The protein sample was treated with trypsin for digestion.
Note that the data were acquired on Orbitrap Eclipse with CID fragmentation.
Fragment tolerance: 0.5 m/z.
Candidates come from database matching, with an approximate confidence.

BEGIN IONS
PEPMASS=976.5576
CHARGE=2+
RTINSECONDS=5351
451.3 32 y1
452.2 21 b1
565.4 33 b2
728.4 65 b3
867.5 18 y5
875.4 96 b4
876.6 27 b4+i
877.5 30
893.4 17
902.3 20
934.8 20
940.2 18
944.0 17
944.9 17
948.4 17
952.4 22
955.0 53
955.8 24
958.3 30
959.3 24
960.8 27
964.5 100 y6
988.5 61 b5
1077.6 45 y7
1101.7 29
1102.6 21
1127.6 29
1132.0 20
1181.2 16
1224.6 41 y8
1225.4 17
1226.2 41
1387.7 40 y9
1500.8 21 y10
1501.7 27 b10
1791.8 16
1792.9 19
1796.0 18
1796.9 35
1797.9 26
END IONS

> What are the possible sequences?
[+304.2071]-FLYFLPASEEK[+304.2071]
Reliability: confident